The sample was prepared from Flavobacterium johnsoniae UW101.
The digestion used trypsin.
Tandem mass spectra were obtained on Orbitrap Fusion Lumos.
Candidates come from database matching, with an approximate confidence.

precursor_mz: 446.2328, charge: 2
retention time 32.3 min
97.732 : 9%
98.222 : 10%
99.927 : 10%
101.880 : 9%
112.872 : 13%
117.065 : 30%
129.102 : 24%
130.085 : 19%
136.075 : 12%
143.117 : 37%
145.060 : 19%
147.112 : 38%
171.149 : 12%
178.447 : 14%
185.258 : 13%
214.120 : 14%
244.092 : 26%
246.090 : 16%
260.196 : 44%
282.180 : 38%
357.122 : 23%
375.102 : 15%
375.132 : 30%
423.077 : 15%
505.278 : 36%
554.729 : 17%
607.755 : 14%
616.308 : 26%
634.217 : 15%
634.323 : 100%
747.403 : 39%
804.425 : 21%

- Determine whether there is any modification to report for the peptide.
  No reportable modification.

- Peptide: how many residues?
  Residue count: 8.

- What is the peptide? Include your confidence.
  {"SGIENMLK": "very high, 99%"}

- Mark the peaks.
  117.065  a2
129.102  y1-H2O
130.085  y1-NH3
145.060  b2
147.112  y1
244.092  internal EN
246.090  internal NM
260.196  y2
357.122  internal ENM-H2O
375.132  internal ENM
505.278  y4
616.308  y5-H2O
634.323  y5
747.403  y6
804.425  y7

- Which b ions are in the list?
  b2.

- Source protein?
  Nitrogen-fixing NifU domain protein (Fjoh_1676, A5FJB7), residues 277 to 284.

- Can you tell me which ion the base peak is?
  The peak at m/z 634.323 comes from y5, that is, the last 5 residues (ENMLK), charge 1+.

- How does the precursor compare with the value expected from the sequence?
  The theoretical value, m/z 446.2339, yields a relative error of -2.4 ppm.